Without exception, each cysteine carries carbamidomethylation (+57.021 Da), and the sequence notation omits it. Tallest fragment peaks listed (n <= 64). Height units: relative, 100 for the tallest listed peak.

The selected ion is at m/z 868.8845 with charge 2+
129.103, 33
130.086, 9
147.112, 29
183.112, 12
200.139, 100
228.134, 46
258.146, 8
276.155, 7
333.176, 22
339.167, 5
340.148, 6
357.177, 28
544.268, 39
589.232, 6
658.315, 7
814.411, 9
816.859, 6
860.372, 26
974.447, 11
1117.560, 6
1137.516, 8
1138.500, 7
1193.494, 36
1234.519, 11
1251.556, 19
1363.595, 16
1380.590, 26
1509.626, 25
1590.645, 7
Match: NLEENYCRNPNGEK
Posterior probability: 0.99
Calculated monoisotopic mass: 1735.7584 Da
Error: -2.3 ppm
Share of listed intensity explained: 91%
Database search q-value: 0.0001
Residues the ladder does not order: N1-L2, P10-N11
What each peak is: [(147.112, "y(1)"), (276.155, "y(2)"), (333.176, "y(3)"), (544.268, "y(5)"), (658.315, "y(6)"), (814.411, "y(7)"), (974.447, "y(8)"), (1137.516, "y(9)"), (1251.556, "y(10)"), (1380.590, "y(11)"), (1509.626, "y(12)"), (228.134, "b(2)"), (357.177, "b(3)"), (1193.494, "b(9)"), (1590.645, "b(13)"), (129.103, "y(1)-H2O"), (130.086, "y(1)-NH3"), (258.146, "y(2)-H2O"), (1234.519, "y(10)-NH3"), (339.167, "b(3)-H2O"), (340.148, "b(3)-NH3"), (200.139, "a(2)"), (860.372, "p-NH3++")]

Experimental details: Protein digestion was performed with trypsin.